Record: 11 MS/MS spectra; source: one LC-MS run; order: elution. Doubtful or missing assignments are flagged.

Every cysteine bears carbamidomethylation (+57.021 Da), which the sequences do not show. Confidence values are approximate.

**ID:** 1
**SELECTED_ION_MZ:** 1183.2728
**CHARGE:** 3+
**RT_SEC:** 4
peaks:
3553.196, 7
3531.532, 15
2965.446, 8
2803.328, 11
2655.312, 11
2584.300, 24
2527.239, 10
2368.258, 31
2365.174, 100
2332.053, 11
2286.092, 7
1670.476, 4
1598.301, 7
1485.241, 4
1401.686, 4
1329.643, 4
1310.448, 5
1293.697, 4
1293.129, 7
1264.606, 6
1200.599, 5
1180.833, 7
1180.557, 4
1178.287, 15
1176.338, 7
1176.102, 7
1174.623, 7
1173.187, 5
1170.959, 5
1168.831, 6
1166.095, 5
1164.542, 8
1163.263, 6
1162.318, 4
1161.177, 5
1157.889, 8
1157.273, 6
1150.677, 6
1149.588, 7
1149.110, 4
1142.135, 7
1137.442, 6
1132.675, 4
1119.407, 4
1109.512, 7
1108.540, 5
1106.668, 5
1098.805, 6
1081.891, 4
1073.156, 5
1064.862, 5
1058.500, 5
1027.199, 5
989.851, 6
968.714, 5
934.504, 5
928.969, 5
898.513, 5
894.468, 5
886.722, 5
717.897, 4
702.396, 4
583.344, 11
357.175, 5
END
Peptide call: LIENLYFAGQINGTTGYEEAAGQGLIAGINAHNK - good, 90%
Monoisotopic mass: 3546.7743 Da
Fragment assignments: [(2584.300, "y(26)"), (583.344, "b(5)"), (2655.312, "y(27)"), (2527.239, "y(25)"), (2965.446, "b(29)"), (1149.588, "b(10)"), (2286.092, "y(23)"), (1064.862, "y(31)³⁺"), (1401.686, "y(28)²⁺"), (717.897, "y(15)²⁺")]

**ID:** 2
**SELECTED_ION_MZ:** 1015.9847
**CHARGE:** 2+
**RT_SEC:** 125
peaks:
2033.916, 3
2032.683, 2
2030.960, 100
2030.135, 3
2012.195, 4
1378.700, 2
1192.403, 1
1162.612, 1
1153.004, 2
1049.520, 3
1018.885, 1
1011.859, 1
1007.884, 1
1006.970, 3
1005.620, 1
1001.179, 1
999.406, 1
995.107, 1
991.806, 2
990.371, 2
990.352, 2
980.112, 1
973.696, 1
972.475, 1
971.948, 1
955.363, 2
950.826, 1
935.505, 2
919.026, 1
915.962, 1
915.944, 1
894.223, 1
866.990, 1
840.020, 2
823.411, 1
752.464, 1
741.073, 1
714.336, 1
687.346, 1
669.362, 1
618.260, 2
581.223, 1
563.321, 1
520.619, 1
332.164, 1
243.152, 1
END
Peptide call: TTSSFEESLDLCVDTAKK - tentative, 60% / other - tentative, 40%
Fragment assignments: [(2030.960, "prec"), (1006.970, "prec-H2O²⁺"), (1049.520, "y(9)"), (1378.700, "y(12)"), (1162.612, "y(10)")]

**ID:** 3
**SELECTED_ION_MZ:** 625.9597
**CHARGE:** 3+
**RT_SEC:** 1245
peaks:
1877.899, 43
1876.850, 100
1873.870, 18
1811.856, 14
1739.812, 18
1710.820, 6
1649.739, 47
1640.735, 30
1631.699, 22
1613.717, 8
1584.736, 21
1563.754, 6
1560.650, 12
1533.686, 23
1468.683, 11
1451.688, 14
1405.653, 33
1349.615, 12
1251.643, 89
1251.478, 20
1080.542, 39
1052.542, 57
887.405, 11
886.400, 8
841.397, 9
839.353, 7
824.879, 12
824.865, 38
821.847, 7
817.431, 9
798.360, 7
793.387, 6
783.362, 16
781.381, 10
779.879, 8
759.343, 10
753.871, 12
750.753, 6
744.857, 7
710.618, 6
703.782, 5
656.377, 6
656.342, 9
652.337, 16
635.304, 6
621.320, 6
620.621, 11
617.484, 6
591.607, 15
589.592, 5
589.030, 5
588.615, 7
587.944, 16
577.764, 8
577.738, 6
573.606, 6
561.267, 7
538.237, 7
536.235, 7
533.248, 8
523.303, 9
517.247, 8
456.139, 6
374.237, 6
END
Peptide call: NLNEGKEYM[Oxidation]EEYGKR - good, 90%
Monoisotopic mass: 1874.8469 Da
Fragment assignments: [(824.865, "y(13)²⁺"), (1405.653, "y(11)"), (1631.699, "y(13)-NH3"), (1584.736, "y(13)-CH4SO"), (652.337, "y(5)"), (587.944, "y(14)³⁺"), (759.343, "y(12)-NH3²⁺"), (781.381, "y(6)"), (523.303, "y(4)"), (656.342, "b(6)"), (635.304, "y(5)-NH3")]

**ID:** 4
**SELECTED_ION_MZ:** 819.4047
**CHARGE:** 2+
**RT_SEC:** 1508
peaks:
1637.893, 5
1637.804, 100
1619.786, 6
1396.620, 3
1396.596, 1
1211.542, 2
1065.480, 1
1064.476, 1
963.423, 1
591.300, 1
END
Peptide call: KINAFTNEEESEVK - good, 90%
Monoisotopic mass: 1636.7944 Da
Fragment assignments: [(1637.804, "prec"), (1396.620, "y(12)"), (1211.542, "y(10)"), (591.300, "y(5)"), (963.423, "y(8)"), (1065.480, "y(9)+i"), (1064.476, "y(9)")]

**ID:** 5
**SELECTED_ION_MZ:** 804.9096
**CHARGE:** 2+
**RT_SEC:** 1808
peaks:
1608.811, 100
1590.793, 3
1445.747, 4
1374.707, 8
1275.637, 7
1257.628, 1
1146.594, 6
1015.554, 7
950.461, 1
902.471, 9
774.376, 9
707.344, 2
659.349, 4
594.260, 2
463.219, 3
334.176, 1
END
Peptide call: YAVEMLKDQEQVR - firm, 99%
Monoisotopic mass: 1607.7977 Da
Fragment assignments: [(1608.811, "prec"), (902.471, "y(7)"), (774.376, "y(6)"), (1374.707, "y(11)"), (1275.637, "y(10)"), (1015.554, "y(8)"), (1146.594, "y(9)"), (659.349, "y(5)"), (1445.747, "y(12)"), (463.219, "b(4)"), (594.260, "b(5)"), (707.344, "b(6)"), (1257.628, "y(10)-H2O"), (950.461, "b(8)"), (334.176, "b(3)")]

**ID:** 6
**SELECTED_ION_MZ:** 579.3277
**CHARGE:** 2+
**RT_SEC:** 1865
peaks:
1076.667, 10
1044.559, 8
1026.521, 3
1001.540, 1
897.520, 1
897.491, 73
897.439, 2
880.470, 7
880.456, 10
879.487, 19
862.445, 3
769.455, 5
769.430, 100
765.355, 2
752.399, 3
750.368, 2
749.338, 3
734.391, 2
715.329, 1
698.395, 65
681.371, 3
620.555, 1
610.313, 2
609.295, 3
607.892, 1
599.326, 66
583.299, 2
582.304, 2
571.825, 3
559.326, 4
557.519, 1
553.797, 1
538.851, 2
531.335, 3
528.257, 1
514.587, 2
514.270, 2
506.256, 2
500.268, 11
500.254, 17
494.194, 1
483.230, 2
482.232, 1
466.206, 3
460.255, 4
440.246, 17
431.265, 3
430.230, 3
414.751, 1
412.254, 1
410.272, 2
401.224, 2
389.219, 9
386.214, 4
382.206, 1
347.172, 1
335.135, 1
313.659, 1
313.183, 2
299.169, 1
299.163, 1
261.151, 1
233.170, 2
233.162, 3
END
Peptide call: LFQAVVNNPR - firm, 99%
Monoisotopic mass: 1156.6353 Da
Fragment assignments: [(769.430, "y(7)"), (897.491, "y(8)"), (599.326, "y(5)"), (698.395, "y(6)"), (500.254, "y(4)"), (389.219, "b(3)"), (1044.559, "y(9)"), (880.470, "y(8)-NH3"), (460.255, "b(4)"), (559.326, "b(5)"), (386.214, "y(3)"), (752.399, "y(7)-NH3"), (233.162, "a(2)"), (681.371, "y(6)-NH3"), (582.304, "y(5)-NH3"), (514.270, "y(9)-NH3²⁺"), (483.230, "y(4)-NH3"), (347.172, "int. FQA"), (299.169, "int. QAV")]

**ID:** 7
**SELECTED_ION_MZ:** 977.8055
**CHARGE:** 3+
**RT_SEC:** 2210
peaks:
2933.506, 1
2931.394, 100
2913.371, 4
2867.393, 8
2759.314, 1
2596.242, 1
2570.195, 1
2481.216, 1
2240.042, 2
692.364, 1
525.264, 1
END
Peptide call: TAYDKINTNLEGEM[Oxidation]LNSM[Oxidation]VHLYQSK - good, 90%
Monoisotopic mass: 2930.3790 Da
Fragment assignments: [(2931.394, "prec"), (2240.042, "y(19)"), (2759.314, "y(23)"), (692.364, "b(6)"), (2481.216, "y(21)"), (525.264, "y(4)"), (2596.242, "y(22)"), (2570.195, "b(22)")]

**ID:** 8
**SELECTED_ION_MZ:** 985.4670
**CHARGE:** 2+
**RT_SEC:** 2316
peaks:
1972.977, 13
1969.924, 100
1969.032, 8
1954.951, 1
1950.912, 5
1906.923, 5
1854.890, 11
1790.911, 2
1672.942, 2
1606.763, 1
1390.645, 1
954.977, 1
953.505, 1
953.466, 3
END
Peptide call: DPFATVRPM[Oxidation]MTQDVMSK - speculative, 20% / DPFATVRPMM[Oxidation]TQDVMSK - speculative, 20% / DPFATVRPMMTQDVM[Oxidation]SK - speculative, 20% / other - tentative, 40%
Fragment assignments, assuming the first: [(1969.924, "prec"), (1854.890, "y(16)"), (953.466, "prec-CH4SO²⁺")]

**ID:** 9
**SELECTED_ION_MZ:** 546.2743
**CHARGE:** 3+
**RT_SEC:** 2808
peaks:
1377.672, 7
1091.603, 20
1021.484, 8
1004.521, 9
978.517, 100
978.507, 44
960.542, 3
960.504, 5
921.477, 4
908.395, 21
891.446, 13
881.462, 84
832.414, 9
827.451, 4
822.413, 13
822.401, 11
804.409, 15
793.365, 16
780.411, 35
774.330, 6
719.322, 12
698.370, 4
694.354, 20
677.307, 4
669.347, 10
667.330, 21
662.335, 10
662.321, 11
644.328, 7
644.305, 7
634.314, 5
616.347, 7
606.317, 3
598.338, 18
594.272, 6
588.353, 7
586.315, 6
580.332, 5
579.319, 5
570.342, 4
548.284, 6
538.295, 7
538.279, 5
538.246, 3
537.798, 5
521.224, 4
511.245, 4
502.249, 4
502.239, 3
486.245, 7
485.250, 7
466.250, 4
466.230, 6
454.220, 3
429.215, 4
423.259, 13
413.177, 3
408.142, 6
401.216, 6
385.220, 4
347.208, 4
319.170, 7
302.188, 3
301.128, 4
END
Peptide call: QLGFGILDMNYHTK - good, 90%
Monoisotopic mass: 1635.8079 Da
Fragment assignments: [(908.395, "y(7)"), (598.338, "b(6)-H2O"), (793.365, "y(6)"), (662.321, "y(5)"), (1021.484, "y(8)"), (485.250, "b(5)-H2O"), (588.353, "a(6)"), (616.347, "b(6)"), (1377.672, "y(12)-H2O"), (548.284, "y(4)"), (385.220, "y(3)"), (511.245, "y(8)²⁺"), (429.215, "b(4)-NH3"), (502.239, "y(8)-H2O²⁺")]
Apparently also in the isolation window: LPTLEDYLK, 2+, precursor 546.30. Ions: y(3) 423.259, y(5) 667.330, b(6) 669.347, y(6) 780.411, b(7) 832.414, y(7) 881.462, y(8) 978.517

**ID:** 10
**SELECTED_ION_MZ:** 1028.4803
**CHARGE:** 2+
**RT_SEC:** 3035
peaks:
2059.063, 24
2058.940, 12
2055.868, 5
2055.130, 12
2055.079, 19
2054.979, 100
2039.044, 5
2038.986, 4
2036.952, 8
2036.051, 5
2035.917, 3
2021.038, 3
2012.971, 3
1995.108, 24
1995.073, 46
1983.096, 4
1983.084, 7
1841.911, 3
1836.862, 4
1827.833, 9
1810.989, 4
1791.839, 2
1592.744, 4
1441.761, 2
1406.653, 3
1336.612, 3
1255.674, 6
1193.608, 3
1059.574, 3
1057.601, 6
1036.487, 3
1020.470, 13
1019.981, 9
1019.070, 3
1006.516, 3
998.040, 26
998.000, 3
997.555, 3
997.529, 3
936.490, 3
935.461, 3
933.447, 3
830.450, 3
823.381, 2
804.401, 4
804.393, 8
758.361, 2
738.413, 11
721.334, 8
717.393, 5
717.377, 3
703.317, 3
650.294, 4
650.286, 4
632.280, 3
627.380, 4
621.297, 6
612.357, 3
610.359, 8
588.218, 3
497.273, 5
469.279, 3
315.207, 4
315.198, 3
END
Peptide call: GYSVGWATDVSEPYFSYK - good, 90%
Monoisotopic mass: 2054.9262 Da
Fragment assignments: [(1020.470, "y(8)"), (721.334, "b(7)"), (804.393, "y(6)"), (650.294, "b(6)"), (1592.744, "y(13)"), (703.317, "b(7)-H2O"), (1406.653, "y(12)"), (632.280, "b(6)-H2O"), (1036.487, "b(10)"), (933.447, "y(7)")]

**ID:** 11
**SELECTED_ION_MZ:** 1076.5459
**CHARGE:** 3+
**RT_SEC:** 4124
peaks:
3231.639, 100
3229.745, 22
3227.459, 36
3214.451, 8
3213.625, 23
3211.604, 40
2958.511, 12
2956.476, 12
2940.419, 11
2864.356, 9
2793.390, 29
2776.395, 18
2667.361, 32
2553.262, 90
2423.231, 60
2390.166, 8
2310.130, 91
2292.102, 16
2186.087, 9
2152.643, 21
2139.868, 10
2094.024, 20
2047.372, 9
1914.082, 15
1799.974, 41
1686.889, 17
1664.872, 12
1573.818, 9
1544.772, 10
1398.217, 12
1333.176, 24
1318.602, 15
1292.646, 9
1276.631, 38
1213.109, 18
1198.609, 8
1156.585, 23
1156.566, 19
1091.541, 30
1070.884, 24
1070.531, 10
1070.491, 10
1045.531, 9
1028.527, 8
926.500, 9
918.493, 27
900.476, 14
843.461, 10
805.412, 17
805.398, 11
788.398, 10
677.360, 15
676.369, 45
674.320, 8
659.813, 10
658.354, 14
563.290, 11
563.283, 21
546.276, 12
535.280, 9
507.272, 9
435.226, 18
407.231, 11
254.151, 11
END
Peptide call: GTIYQIELQSDDTVFFVLESHSPIYTPK - good, 90%
Monoisotopic mass: 3226.6074 Da
Fragment assignments: [(2310.130, "y(20)"), (2423.231, "y(21)"), (676.369, "b(6)"), (1276.631, "y(22)²⁺"), (1091.541, "y(19)²⁺"), (2793.390, "y(24)"), (918.493, "b(8)"), (1070.884, "prec-NH3³⁺"), (1333.176, "y(23)²⁺"), (563.283, "b(5)"), (2776.395, "y(24)-NH3"), (435.226, "b(4)"), (805.412, "b(7)"), (2292.102, "y(20)-H2O"), (677.360, "y(12)-NH3²⁺"), (658.354, "b(6)-H2O"), (900.476, "b(8)-H2O"), (1664.872, "y(14)"), (2956.476, "y(25)"), (407.231, "a(4)"), (254.151, "b(3)-H2O"), (1070.531, "prec-H2O³⁺")]

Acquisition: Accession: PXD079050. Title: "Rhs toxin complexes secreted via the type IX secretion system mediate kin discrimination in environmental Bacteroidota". The sample comes from Chryseobacterium nematophagum. Sample details: material: culture supernatant (secreted proteins); time: overnight culture; extract: TCA precipitation. Enzymatic digestion was performed using trypsin. Acquired on timsTOF HT.